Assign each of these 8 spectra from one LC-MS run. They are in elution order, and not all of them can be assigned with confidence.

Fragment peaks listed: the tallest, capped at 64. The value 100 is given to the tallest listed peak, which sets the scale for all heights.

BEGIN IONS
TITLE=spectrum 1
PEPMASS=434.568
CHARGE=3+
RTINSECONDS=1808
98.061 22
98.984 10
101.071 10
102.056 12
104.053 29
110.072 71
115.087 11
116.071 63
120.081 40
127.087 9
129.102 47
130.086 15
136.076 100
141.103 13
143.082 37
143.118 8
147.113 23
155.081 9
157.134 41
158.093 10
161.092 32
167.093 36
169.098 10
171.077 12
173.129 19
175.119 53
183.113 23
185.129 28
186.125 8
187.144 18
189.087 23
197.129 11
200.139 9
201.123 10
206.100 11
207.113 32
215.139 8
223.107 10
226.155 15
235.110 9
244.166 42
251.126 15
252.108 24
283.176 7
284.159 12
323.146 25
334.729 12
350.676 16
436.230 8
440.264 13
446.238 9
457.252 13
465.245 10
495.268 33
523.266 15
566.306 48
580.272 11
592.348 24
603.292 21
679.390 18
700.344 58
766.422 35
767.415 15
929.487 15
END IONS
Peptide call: STLAYSLAGH(cam)PK
Match confidence: moderate, 75%
Close rivals: something else [very weak, 25%]
Fragment assignments: [(110.072, "immonium H"), (129.102, "y1-H2O"), (130.086, "y1-NH3"), (136.076, "immonium Y"), (147.113, "y1"), (161.092, "a2"), (171.077, "b2-H2O"), (189.087, "b2"), (226.155, "y2-H2O"), (244.166, "y2"), (284.159, "b3-H2O"), (323.146, "int(AGH(cam))"), (436.230, "int(LAGH(cam))"), (465.245, "y8²⁺"), (495.268, "y4"), (566.306, "y5"), (679.390, "y6"), (766.422, "y7"), (929.487, "y8")]

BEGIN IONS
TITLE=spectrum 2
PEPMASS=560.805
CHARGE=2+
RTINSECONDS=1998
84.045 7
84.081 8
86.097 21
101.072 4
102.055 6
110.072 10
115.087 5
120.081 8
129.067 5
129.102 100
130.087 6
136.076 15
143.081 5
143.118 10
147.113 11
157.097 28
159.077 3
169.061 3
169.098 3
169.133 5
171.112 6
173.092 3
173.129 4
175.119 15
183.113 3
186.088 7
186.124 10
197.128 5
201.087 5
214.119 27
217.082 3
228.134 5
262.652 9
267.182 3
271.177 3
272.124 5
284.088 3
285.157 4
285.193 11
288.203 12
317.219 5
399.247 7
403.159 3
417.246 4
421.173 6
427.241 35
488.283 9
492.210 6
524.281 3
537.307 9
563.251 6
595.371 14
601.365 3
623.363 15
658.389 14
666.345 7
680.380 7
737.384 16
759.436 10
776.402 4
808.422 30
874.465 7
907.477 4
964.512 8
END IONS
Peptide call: GVGVAAE(cam)YAVK
Match confidence: weak, 50%
Close rivals: something else [weak, 50%]
Fragment assignments: [(84.081, "immonium K-NH3"), (115.087, "int(AA-CO)"), (129.102, "a2"), (130.087, "y1-NH3"), (136.076, "immonium Y"), (143.081, "int(AA)"), (143.118, "int(VA-CO)"), (147.113, "y1"), (157.097, "b2"), (171.112, "int(VA)"), (186.124, "a3"), (214.119, "b3"), (228.134, "int(GVA)"), (317.219, "y3"), (403.159, "int(AE(cam)Y-H2O)"), (421.173, "int(AE(cam)Y)"), (492.210, "int(AAE(cam)Y)"), (666.345, "y5"), (737.384, "y6"), (808.422, "y7"), (964.512, "y9")]

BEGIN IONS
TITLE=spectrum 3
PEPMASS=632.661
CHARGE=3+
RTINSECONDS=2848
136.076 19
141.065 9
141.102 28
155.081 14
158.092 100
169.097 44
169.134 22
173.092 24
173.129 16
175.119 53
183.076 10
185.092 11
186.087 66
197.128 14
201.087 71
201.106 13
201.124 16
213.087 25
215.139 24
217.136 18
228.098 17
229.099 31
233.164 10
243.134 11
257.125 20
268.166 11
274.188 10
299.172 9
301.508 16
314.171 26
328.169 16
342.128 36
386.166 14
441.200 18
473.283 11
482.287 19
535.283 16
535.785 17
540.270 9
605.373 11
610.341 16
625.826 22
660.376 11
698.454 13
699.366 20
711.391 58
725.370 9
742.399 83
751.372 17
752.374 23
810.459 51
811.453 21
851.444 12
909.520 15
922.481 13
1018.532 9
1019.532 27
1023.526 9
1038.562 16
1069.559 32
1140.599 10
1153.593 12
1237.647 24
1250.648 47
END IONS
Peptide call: (cam)-GAAELFPDEVVTQAHVR
Match confidence: moderate, 70%
Close rivals: something else [very weak, 30%]
Fragment assignments: [(158.092, "a2"), (175.119, "y1"), (186.087, "b2"), (257.125, "b3"), (274.188, "y2"), (314.171, "int(AEL)"), (342.128, "int(PDE)"), (386.166, "b4"), (441.200, "int(PDEV)"), (482.287, "y4"), (540.270, "int(PDEVV)"), (610.341, "y5"), (625.826, "y11²⁺"), (699.366, "y12²⁺"), (711.391, "y6"), (725.370, "b7-H2O"), (810.459, "y7"), (909.520, "y8"), (1038.562, "y9"), (1153.593, "y10"), (1250.648, "y11")]

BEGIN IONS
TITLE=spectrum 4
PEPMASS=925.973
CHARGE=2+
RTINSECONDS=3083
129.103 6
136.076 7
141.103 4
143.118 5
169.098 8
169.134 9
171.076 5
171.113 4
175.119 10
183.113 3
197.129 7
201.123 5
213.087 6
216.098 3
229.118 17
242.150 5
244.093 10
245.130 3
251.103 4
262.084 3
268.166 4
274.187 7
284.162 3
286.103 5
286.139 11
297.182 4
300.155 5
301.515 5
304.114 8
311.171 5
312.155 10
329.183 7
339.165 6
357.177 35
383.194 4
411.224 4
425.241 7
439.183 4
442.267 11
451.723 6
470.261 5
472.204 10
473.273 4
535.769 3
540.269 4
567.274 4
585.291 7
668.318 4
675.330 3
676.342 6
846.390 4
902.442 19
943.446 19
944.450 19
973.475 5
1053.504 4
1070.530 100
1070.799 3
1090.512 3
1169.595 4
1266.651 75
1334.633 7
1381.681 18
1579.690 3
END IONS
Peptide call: LDAGIDPVPAPELC(cam)EVR
Match confidence: very strong, 99%
Fragment assignments: [(141.103, "int(PA-CO)"), (143.118, "int(GI-CO)"), (169.098, "int(PA)"), (169.134, "int(PV-CO)"), (171.113, "int(GI)"), (175.119, "y1"), (197.129, "int(PV)"), (201.123, "a2"), (213.087, "int(DP)"), (229.118, "b2"), (242.150, "int(AGI)"), (244.093, "int(DAG)"), (268.166, "int(VPA)"), (274.187, "y2"), (286.139, "int(GID)"), (300.155, "b3"), (312.155, "int(DPV)"), (329.183, "a4"), (339.165, "b4-H2O"), (357.177, "b4"), (383.194, "int(GIDP)"), (411.224, "int(APEL)"), (425.241, "int(IDPV)"), (442.267, "a5"), (470.261, "b5"), (535.769, "y9²⁺"), (567.274, "b6-H2O"), (585.291, "b6"), (676.342, "y5"), (902.442, "y7"), (973.475, "y8"), (1053.504, "y9-NH3"), (1070.530, "y9"), (1169.595, "y10"), (1266.651, "y11"), (1381.681, "y12")]

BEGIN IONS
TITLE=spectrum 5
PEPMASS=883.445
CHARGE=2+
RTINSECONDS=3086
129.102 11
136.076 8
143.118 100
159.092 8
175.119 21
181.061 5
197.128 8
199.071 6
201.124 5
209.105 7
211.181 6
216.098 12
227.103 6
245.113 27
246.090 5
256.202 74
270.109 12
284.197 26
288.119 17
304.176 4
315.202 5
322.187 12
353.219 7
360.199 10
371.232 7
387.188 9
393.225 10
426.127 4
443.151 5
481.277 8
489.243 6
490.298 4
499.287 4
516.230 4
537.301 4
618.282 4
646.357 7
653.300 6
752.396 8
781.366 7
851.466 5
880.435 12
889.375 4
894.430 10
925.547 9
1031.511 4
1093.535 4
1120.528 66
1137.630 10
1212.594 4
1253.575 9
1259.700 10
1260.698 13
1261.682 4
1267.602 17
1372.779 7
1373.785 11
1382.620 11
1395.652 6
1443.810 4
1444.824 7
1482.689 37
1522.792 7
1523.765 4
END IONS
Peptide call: (cam)-IISQFPEYLEEGQR
Match confidence: weak, 60%
Close rivals: something else [weak, 40%]
Fragment assignments: [(136.076, "immonium Y"), (143.118, "a1"), (175.119, "y1"), (201.124, "int(IS)"), (216.098, "int(SQ)"), (227.103, "int(PE)"), (256.202, "a2"), (284.197, "b2"), (353.219, "b3-H2O"), (360.199, "y3"), (371.232, "b3"), (481.277, "b4-H2O"), (489.243, "y4"), (499.287, "b4"), (618.282, "y5"), (646.357, "b5"), (894.430, "y7"), (1120.528, "y9"), (1267.602, "y10"), (1395.652, "y11"), (1482.689, "y12")]

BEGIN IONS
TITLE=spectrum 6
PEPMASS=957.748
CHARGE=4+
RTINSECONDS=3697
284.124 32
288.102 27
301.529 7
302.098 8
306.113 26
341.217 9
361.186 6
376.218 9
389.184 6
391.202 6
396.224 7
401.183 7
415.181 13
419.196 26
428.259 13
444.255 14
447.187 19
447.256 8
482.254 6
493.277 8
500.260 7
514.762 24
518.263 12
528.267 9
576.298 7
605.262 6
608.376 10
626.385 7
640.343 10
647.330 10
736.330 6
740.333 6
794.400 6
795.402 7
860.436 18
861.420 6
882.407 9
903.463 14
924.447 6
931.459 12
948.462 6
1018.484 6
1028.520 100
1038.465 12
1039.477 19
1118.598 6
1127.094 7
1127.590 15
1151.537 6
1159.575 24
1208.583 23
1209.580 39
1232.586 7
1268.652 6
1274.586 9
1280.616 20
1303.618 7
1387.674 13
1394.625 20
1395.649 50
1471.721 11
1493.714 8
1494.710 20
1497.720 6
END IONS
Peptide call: VLQATLIENTVAKKDEDGEVVPGEYVPAGYFGFAAK selected as M+2
Match confidence: strong, 90%
Fragment assignments: [(284.124, "int(PGE)"), (302.098, "int(EDG)"), (341.217, "b3"), (389.184, "int(PAGY)"), (447.187, "int(PGEY)"), (493.277, "y5"), (514.762, "y10²⁺"), (608.376, "b6-H2O"), (626.385, "b6"), (640.343, "y6"), (860.436, "y8"), (931.459, "y9"), (1028.520, "y10"), (1118.598, "b21-NH3²⁺"), (1127.094, "b21²⁺"), (1127.590, "y11"), (1268.652, "b24²⁺")]

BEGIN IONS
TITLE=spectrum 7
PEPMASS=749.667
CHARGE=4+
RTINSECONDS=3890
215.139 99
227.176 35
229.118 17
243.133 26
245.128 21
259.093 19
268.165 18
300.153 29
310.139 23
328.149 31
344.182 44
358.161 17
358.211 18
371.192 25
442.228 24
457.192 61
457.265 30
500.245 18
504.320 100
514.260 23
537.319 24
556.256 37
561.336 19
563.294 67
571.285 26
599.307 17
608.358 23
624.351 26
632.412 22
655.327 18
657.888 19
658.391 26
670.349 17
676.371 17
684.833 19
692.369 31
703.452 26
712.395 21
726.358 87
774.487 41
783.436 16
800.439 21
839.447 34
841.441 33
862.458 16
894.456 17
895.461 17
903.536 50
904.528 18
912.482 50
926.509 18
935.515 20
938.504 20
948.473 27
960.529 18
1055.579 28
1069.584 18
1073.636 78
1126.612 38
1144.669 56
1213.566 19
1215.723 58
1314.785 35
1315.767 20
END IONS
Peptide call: TIELVK(cam)GGAEAPTEEVVAAGLEAAKPFIK
Match confidence: weak, 55%
Close rivals: TIELVKGGAE(cam)APTEEVVAAGLEAAKPFIK [very weak, 10%]; something else [very weak, 35%]
These differ only in where the modification sits.
Fragment assignments, taking the likeliest candidate: [(215.139, "b2"), (229.118, "int(EV)"), (243.133, "int(IE)"), (245.128, "int(PF)"), (259.093, "int(EE)"), (310.139, "int(PTE-H2O)"), (328.149, "int(PTE)"), (344.182, "b3"), (358.161, "int(EEV)"), (358.211, "int(PFI)"), (371.192, "int(AGLE)"), (457.192, "int(PTEE)"), (457.265, "b4"), (504.320, "y4"), (537.319, "y10²⁺"), (608.358, "y12²⁺"), (632.412, "y5"), (655.327, "int(PTEEVV)"), (657.888, "y13²⁺"), (658.391, "y13²⁺ 13C"), (703.452, "y6"), (774.487, "y7"), (841.441, "b16²⁺"), (903.536, "y8"), (926.509, "y18-H2O²⁺"), (935.515, "y18²⁺"), (1055.579, "b10"), (1073.636, "y10"), (1126.612, "b11"), (1144.669, "y11"), (1215.723, "y12"), (1314.785, "y13")]

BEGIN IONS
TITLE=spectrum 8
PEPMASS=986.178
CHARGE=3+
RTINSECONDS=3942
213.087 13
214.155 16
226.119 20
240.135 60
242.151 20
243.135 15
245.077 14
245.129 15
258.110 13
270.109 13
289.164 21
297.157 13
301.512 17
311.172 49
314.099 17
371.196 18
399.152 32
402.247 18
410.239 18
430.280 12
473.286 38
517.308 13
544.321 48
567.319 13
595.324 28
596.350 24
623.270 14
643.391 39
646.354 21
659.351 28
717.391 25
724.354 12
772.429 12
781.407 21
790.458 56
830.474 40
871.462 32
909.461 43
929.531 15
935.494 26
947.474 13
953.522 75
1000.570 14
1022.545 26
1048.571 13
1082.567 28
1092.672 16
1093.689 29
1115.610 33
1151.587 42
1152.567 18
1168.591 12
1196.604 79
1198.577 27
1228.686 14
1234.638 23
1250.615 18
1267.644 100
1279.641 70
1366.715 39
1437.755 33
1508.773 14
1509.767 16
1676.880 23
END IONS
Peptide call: GLSSHLWQLEQPAAAVANEYFVAAINR selected as M+1
Match confidence: very strong, 99%
Fragment assignments: [(214.155, "int(QL-CO)"), (226.119, "int(QP)"), (240.135, "b3-H2O"), (242.151, "int(QL)"), (243.135, "int(LE)"), (258.110, "int(EQ)"), (289.164, "y2"), (297.157, "int(QPA)"), (311.172, "int(PAAA)"), (371.196, "int(QLE)"), (402.247, "y3"), (410.239, "int(PAAAV)"), (473.286, "y4"), (544.321, "y5"), (595.324, "b6"), (643.391, "y6"), (781.407, "b7"), (790.458, "y7"), (871.462, "b17-H2O²⁺"), (909.461, "b8"), (953.522, "y8"), (1022.545, "b9"), (1082.567, "y9"), (1151.587, "b10"), (1196.604, "y10"), (1250.615, "y11-NH3"), (1267.644, "y11"), (1279.641, "b11"), (1366.715, "y12"), (1437.755, "y13"), (1676.880, "y16")]

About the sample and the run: The sample analysed here came from Streptomyces peucetius subsp. caesius. Digestion was done with trypsin. MS2 spectra: HCD, acquired on Q Exactive HF.